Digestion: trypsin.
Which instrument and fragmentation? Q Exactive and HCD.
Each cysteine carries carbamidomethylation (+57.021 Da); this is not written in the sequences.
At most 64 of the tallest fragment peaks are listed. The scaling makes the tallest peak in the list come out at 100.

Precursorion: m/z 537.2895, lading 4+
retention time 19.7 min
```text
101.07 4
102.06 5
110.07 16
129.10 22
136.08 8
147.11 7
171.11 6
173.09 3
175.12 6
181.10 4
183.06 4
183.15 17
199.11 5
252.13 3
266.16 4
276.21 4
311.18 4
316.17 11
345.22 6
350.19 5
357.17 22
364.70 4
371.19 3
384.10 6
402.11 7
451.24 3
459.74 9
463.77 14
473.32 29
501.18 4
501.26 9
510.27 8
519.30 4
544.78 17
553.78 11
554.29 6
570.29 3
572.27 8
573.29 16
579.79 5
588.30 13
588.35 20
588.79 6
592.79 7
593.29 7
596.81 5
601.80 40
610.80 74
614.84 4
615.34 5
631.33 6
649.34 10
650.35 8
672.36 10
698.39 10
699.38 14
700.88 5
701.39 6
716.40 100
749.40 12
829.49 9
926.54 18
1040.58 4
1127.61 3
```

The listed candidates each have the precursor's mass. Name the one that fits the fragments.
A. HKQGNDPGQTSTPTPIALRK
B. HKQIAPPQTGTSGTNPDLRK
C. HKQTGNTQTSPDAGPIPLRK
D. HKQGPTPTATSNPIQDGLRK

Answer: D
Per candidate, the matched b and y ions number 3 for A, 3 for B, 2 for C and 20 for D.

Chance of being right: 99%
Interpreted peaks: immonium Q 101.07; immonium H 110.07; y1-H2O 129.10; y1 147.11; int. GL 171.11; int. TA 173.09; int. PT-H2O 181.10; int. PT 199.11; b2 266.16; b6-H2O++ 316.17; y6-NH3++ 350.19; b7-H2O++ 364.70; int. TPTA 371.19; b4 451.24; b9++ 459.74; y8++ 463.77; y4 473.32; b10-H2O++ 501.26; b10++ 510.27; b11-H2O++ 544.78; b11++ 553.78; int. PTATSN 572.27; y5 588.35; b12-H2O++ 601.80; b12++ 610.80; y11++ 614.84; y11++ 13C 615.34; b6-H2O 631.33; b6 649.34; y12++ 650.35; y6-H2O 698.39; y6-NH3 699.38; y13++ 700.88; y6 716.40; y14++ 749.40; y7 829.49; y8 926.54; y9 1040.58; y10 1127.61